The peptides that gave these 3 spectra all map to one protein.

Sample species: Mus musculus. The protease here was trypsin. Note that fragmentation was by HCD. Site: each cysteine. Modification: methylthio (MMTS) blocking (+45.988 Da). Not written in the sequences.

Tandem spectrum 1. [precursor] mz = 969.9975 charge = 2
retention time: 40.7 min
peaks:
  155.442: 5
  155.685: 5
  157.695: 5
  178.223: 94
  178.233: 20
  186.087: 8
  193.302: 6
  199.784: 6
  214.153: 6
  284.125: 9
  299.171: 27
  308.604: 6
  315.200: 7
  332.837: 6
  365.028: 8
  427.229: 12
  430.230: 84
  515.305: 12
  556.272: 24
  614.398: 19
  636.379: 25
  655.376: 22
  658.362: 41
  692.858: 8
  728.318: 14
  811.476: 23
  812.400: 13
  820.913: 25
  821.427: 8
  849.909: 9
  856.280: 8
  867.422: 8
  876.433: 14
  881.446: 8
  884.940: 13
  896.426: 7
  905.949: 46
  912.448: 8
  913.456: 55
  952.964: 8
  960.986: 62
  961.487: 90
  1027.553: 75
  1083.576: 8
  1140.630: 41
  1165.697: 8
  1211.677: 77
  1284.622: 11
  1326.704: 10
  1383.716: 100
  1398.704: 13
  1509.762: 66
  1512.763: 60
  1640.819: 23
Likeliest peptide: IGQQEGDAISERPKPGEK
How sure: 99%
Other contenders: nothing close
Marked peaks: 186.087 -> internal-GQ; 284.125 -> internal-PGE; 299.171 -> b3; 427.229 -> b4; 430.230 -> y4; 556.272 -> b5; 655.376 -> y6; 728.318 -> b7; 811.476 -> y7; 812.400 -> y15-NH3^2+; 820.913 -> y15^2+; 876.433 -> y16-NH3^2+; 884.940 -> y16^2+; 912.448 -> b9; 913.456 -> y17^2+; 960.986 -> parent-H2O^2+; 961.487 -> parent-NH3^2+; 1027.553 -> y9; 1140.630 -> y10; 1211.677 -> y11; 1284.622 -> b12; 1326.704 -> y12; 1383.716 -> y13; 1509.762 -> b14; 1512.763 -> y14; 1640.819 -> y15

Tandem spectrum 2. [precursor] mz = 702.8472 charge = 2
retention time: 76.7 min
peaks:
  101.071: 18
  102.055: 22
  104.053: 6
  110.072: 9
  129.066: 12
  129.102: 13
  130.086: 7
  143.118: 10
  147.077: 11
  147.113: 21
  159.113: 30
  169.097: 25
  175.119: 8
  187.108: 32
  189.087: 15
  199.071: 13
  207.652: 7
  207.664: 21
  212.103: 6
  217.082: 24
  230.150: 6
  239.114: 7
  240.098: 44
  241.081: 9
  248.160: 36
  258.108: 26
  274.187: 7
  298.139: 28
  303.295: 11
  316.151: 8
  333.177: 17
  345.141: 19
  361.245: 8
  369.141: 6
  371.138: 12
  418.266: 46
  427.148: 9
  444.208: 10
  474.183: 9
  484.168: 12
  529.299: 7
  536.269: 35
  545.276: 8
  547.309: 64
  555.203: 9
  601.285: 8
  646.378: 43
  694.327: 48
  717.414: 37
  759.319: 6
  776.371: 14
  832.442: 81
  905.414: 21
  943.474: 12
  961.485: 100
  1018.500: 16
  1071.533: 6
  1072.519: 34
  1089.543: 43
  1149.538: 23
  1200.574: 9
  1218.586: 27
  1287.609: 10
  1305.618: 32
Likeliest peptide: VSEQEDAVEGLTK
How sure: 99%
Other contenders: nothing close
Marked peaks: 101.071 -> imm(Q); 102.055 -> imm(E); 129.102 -> y1-H2O; 130.086 -> y1-NH3; 147.113 -> y1; 159.113 -> a2; 169.097 -> b2-H2O; 187.108 -> b2; 189.087 -> internal-SE-CO; 199.071 -> internal-SE-H2O; 217.082 -> internal-SE; 230.150 -> y2-H2O; 240.098 -> internal-EQ-H2O; 248.160 -> y2; 258.108 -> internal-EQ; 298.139 -> b3-H2O; 316.151 -> b3; 345.141 -> internal-SEQ; 361.245 -> y3; 418.266 -> y4; 444.208 -> b4; 474.183 -> internal-SEQE; 529.299 -> y5-H2O; 536.269 -> y10-H2O^2+; 545.276 -> y10^2+; 547.309 -> y5; 601.285 -> y11-NH3^2+; 646.378 -> y6; 694.327 -> parent-NH3^2+; 717.414 -> y7; 759.319 -> b7; 832.442 -> y8; 943.474 -> y9-H2O; 961.485 -> y9; 1071.533 -> y10-H2O; 1072.519 -> y10-NH3; 1089.543 -> y10; 1200.574 -> y11-H2O; 1218.586 -> y11; 1287.609 -> y12-H2O; 1305.618 -> y12

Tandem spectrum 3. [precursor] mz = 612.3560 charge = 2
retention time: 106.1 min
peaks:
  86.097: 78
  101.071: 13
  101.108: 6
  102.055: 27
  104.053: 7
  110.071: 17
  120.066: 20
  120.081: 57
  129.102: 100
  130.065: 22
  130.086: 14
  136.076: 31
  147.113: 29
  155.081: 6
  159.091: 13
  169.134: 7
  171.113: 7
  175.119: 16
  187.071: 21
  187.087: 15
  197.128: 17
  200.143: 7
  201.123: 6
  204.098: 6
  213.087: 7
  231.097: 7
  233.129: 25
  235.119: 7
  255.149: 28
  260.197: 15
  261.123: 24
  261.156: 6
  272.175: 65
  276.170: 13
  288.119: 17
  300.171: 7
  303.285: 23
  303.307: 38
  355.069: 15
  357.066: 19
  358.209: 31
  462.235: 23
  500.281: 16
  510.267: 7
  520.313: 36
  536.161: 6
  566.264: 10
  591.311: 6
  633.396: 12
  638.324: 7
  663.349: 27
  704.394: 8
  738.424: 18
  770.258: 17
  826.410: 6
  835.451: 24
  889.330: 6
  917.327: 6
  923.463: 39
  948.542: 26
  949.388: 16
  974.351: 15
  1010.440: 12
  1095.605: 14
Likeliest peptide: KFISDIPYLK
How sure: 99%
Other contenders: nothing close
Marked peaks: 86.097 -> imm(L/I); 101.108 -> a1; 120.081 -> imm(F); 129.102 -> y1-H2O; 130.086 -> y1-NH3; 136.076 -> imm(Y); 147.113 -> y1; 260.197 -> y2; 276.170 -> b2; 520.313 -> y4; 591.311 -> b5; 633.396 -> y5; 704.394 -> b6; 835.451 -> y7; 948.542 -> y8; 1095.605 -> y9

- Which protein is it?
  LINE-1 type transposase domain-containing protein 1 (L1td1, Q587J6).

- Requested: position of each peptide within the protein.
  IGQQEGDAISERPKPGEK (87-104), VSEQEDAVEGLTK (582-594), KFISDIPYLK (766-775).

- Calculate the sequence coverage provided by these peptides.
  Of 782 residues, they cover 41 (5%).